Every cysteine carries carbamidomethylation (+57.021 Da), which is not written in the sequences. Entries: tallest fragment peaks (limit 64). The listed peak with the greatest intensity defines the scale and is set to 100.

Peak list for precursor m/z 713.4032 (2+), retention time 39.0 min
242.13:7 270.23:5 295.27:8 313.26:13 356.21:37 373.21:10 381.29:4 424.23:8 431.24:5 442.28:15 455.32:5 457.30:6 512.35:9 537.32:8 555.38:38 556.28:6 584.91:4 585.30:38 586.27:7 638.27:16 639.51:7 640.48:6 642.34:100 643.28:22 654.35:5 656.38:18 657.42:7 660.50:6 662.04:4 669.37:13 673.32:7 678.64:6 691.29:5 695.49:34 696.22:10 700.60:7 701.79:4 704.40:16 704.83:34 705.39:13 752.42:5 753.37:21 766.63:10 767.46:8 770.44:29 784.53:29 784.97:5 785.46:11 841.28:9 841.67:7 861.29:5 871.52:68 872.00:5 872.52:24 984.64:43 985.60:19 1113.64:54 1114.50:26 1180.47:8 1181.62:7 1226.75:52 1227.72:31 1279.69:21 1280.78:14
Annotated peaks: 585.30 is y(5) | 642.34 is y(6) +G | 770.44 is y(7) +Q | 871.52 is y(8) +T | 984.64 is y(9) +L | 1113.64 is y(10) +E | 1226.75 is y(11) +I | 313.26 is b(3) +AKI | 442.28 is b(4) +E | 555.38 is b(5) +L | 656.38 is b(6) +T | 784.53 is b(7) +Q | 1279.69 is b(12) | 356.21 is y(3)-H2O | 752.42 is y(7)-H2O | 753.37 is y(7)-NH3 | 295.27 is b(3)-H2O | 424.23 is b(4)-H2O | 537.32 is b(5)-H2O | 704.83 is precursor-H2O++ | 556.28 is b(5) M+1 | 586.27 is y(5) M+1 | 643.28 is y(6) M+1 | 657.42 is b(6) M+1 | 985.60 is y(9) M+1 | 1114.50 is y(10) M+1 | 1227.72 is y(11) M+1 | 1280.78 is b(12) M+1
ID: AKIELTQGPNQVK
Conf.: near certain, 99%
Lower-ranked matches: none
Formula: C62H108N18O20 | Mass error: -4.8 ppm | Explained intensity: 71% | Bond coverage: 8 of 12 | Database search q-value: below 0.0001 | Source protein: Uncharacterized protein (AB1Y20_016722, A0AB34IBW7) | Protein's organism: Prymnesium parvum | Neutral mass: 1424.792 Da

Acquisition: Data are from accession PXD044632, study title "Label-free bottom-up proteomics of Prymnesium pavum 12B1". Source species: Prymnesium parvum. Sample conditions: strain: 12B1; material: lyophilized cell pellet; extract: tryptic peptides (urea/SDS lysate). The peptides come from proteins digested with trypsin. The instrument in this experiment was Orbitrap Fusion; ions were fragmented by CID. Low-resolution MS/MS; allow 0.5 m/z on fragment masses.